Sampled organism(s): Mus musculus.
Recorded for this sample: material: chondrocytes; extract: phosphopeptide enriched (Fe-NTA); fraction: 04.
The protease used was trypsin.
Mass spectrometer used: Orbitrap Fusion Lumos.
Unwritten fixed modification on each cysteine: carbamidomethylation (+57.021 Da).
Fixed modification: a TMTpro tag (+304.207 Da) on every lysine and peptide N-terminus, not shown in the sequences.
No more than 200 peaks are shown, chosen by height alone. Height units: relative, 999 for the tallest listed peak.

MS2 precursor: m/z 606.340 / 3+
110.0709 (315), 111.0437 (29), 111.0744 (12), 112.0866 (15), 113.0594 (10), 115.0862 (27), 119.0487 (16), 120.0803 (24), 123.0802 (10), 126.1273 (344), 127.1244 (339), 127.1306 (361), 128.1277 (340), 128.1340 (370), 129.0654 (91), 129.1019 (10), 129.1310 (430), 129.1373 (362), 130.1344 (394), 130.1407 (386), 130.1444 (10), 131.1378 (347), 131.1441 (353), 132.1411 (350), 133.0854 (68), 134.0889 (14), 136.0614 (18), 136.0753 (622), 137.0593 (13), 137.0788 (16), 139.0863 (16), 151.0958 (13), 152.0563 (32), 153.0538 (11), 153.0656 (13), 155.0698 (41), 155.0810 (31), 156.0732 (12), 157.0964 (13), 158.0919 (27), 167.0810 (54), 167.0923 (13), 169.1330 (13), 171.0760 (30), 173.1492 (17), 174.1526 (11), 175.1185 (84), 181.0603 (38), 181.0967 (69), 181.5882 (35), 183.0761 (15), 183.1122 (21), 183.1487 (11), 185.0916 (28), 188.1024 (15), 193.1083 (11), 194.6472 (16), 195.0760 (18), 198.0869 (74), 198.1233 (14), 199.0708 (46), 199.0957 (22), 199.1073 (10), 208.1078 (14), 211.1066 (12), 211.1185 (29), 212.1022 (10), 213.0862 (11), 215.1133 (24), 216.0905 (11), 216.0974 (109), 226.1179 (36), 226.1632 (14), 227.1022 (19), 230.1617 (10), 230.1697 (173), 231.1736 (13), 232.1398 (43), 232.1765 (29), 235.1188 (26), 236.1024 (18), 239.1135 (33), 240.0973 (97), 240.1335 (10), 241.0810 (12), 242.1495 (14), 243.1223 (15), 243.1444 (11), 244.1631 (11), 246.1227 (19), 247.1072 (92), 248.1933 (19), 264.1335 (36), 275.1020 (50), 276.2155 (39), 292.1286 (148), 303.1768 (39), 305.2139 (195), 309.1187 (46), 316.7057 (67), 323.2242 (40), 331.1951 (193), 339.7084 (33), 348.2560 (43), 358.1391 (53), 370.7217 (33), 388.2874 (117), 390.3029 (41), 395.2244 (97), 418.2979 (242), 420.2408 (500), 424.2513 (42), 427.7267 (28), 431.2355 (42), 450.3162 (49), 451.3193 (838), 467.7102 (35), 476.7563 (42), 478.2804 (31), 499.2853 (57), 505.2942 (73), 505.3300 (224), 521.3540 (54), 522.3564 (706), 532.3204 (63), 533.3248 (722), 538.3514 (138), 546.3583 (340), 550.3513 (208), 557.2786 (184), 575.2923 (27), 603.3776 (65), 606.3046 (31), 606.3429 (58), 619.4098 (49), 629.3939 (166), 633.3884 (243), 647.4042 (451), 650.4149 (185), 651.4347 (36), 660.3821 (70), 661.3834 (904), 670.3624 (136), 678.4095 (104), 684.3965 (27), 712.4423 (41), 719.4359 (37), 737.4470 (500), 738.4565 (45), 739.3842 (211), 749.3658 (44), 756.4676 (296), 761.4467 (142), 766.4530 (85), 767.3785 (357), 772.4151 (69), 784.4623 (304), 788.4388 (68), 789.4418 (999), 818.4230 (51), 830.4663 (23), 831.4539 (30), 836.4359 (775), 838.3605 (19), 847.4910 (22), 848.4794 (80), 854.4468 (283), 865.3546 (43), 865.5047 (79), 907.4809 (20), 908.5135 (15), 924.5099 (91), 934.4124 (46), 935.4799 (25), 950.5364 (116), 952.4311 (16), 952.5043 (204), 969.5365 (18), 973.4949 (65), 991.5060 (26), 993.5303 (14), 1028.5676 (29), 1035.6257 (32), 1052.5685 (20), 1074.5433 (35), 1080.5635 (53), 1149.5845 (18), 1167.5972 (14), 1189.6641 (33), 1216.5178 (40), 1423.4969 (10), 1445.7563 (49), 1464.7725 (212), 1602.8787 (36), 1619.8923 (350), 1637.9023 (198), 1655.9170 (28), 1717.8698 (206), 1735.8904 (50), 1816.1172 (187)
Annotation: 126.13 (reporter), 127.12 (reporter), 127.13 (reporter), 128.13 (reporter), 128.13 (reporter), 129.13 (reporter), 129.14 (reporter), 130.13 (reporter), 130.14 (reporter), 130.14 (reporter), 131.14 (reporter), 131.14 (reporter), 132.14 (reporter), 136.08 (Y immonium), 137.08 (Y immonium isotope), 188.10 (QS-CO internal), 198.09 (QS-H2O internal), 216.10 (QS internal), 226.16 (y1++), 242.15 (LQ internal), 264.13 (QY-CO internal), 292.13 (QY internal), 305.21 (cleaved tag), 420.24 (b1), 424.25 (y5-H2O++), 451.32 (y1), 505.33 (a2), 522.36 (y2), 533.32 (b2), 606.34 (p+++), 633.39 (a3), 650.41 (y3), 661.38 (b3), 719.44 (y4-H2O), 737.45 (y4), 738.46 (y4 isotope), 761.45 (a4), 772.42 (b4-NH3), 789.44 (b4), 847.49 (y5-H2O), 848.48 (y5-NH3), 865.50 (y5), 924.51 (a5), 935.48 (b5-NH3), 952.50 (b5), 1028.57 (y6), 1052.57 (a6), 1080.56 (b6), 1149.58 (b7-H2O), 1167.60 (b7)
Best candidate: DLQQYQSQAK (0.99)
Modifications: only the fixed ones
Calculated mass: 1815.9976 Da
Matched intensity: 55%
Cleavages seen: 9 of 9
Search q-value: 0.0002
Residues whose order the peaks leave open: none